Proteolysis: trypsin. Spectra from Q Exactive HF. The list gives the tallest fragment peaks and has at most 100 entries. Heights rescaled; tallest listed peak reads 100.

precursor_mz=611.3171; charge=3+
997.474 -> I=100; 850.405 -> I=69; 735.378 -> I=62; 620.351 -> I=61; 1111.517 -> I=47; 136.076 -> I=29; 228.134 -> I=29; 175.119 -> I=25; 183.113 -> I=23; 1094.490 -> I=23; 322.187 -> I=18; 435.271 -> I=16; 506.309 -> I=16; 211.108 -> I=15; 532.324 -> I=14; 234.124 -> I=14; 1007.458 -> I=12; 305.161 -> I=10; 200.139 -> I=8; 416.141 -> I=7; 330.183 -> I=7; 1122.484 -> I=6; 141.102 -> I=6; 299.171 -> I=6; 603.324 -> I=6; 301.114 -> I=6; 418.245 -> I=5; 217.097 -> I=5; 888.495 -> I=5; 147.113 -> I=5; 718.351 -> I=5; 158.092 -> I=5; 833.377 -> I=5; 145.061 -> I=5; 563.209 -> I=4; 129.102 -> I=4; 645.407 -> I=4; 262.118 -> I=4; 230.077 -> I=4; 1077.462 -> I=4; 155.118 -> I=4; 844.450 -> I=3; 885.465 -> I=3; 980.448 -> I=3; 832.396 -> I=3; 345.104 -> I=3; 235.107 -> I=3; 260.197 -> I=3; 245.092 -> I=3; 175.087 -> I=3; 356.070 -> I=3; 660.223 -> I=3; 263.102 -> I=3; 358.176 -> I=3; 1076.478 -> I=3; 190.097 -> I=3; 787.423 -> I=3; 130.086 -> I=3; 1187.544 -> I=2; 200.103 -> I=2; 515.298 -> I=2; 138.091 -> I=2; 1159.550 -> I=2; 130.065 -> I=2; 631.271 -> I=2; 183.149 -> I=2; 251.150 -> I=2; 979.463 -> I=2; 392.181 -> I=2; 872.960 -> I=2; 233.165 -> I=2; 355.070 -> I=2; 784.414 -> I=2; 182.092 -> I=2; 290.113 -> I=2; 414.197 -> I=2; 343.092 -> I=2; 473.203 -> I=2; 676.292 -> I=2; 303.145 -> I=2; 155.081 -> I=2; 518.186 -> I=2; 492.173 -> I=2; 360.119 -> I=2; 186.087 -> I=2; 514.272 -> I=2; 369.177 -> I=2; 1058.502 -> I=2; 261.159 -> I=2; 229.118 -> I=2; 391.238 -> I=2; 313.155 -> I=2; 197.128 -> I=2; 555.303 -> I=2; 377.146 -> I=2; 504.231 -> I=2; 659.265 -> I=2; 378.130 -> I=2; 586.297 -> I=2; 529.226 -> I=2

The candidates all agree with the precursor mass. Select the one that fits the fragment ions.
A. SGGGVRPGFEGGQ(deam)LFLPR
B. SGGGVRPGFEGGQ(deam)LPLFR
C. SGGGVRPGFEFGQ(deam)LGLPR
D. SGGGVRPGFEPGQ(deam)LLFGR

B
Per candidate, the matched b and y ions number 12 for A, 14 for B, 8 for C and 8 for D.

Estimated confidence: secure, 98%
Annotated peaks:
- 145.061: b2+
- 158.092: y1-NH3+
- 175.119: y1+
- 305.161: y2-NH3+
- 322.187: y2+
- 358.176: b5+
- 418.245: y3-NH3+
- 435.271: y3+
- 514.272: b6+
- 515.298: y4-NH3+
- 532.324: y4+
- 645.407: y5+
- 787.423: y14++
- 844.450: y16++
- 872.960: y17++
- 888.495: y8+
- 1058.502: b12+
- 1159.550: a13+
- 1187.544: b13+